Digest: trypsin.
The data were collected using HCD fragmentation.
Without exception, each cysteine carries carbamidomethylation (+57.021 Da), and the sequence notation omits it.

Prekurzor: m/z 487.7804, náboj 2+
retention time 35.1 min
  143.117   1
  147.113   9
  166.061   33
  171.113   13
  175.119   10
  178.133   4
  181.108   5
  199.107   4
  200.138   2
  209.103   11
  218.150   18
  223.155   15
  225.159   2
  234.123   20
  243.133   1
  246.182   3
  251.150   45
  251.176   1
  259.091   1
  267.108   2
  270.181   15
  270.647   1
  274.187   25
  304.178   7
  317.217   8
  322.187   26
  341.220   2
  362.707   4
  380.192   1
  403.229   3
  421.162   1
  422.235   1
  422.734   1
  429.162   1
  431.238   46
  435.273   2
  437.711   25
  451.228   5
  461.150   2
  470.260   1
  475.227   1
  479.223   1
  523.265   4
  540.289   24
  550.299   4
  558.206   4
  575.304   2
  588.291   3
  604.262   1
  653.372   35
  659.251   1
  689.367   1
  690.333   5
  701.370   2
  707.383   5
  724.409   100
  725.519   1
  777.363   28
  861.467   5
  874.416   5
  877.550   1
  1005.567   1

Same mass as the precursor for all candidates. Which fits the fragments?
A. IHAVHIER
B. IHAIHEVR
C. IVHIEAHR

Which one? B, IHAIHEVR.

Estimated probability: 99%
Interpreted peaks:
175.119 y1
181.108 internal HA-CO
209.103 internal HA
223.155 a2
251.150 b2
267.108 internal HE
270.647 y4++
274.187 y2
304.178 b3-H2O
322.187 b3
362.707 y6++
380.192 internal IHE
403.229 y3
422.235 y7-H2O++
431.238 y7++
435.273 b4
451.228 internal AIHE
523.265 y4-NH3
540.289 y4
653.372 y5
701.370 b6
707.383 y6-NH3
724.409 y6
861.467 y7